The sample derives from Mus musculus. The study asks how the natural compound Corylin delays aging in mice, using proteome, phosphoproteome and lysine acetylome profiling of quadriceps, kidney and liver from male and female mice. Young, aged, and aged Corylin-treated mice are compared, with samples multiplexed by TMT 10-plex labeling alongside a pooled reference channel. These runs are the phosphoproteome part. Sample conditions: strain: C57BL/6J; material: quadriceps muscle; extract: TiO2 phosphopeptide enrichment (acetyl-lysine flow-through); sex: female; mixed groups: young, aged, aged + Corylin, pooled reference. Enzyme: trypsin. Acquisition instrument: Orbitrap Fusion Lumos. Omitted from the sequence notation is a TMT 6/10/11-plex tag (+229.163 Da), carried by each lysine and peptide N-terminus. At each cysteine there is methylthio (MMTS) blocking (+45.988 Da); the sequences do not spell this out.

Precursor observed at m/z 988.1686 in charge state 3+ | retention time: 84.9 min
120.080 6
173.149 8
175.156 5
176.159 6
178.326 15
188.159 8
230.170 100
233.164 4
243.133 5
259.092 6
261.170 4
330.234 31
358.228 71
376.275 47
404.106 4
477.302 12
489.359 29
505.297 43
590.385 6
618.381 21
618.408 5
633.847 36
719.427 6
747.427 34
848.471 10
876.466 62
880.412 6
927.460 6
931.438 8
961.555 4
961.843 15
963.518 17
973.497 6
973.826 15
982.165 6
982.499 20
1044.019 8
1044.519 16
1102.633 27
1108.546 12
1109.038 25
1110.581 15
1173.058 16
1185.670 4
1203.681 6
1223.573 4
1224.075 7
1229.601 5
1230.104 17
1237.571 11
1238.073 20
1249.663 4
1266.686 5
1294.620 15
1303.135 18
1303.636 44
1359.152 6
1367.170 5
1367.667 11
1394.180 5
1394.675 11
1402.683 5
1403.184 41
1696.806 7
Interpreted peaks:
mz,ion
376.275,y1+ +K
489.359,y2+ +I
618.408,y3+ +E
963.518,y6+ +SQ(+0.98)E
1110.581,y7+ +F
1266.686,y8+ +R
633.847,y8++
880.412,y12++
1229.601,y18++
1303.135,y19++ +F
358.228,b1+ +Q
505.297,b2+ +F
618.381,b3+ +L
747.427,b4+ +E
876.466,b5+ +E
1102.633,b7+ +LL
1203.681,b8+ +T
1696.806,b12+
1044.019,b15++ +RFS
1173.058,b17++ +Q(+0.98)E
1237.571,b18++ +E
1249.663,y8-NH3+
1294.620,y19-NH3++
1185.670,b8-H2O+
330.234,a1+
477.302,a2+
590.385,a3+
719.427,a4+
848.471,a5+
982.165,parent-H2O+++
982.499,parent-NH3+++
243.133,int(LE)
259.092,int(EE)
120.080,immonium F
230.170,intact tag
1044.519,b15++ iso1
1238.073,b18++ iso1
1303.636,y19++ iso1
Rank 1: QFLEELLTTQCDRFSQ(+0.98)EEIK
Confidence: 95%
Modifications: deamidation on Q16 | Error: -1.0 ppm | Intensity explained: 76% | Bonds covered: 14 of 19 | Order not shown by the fragments: T9-D12, Q16-E17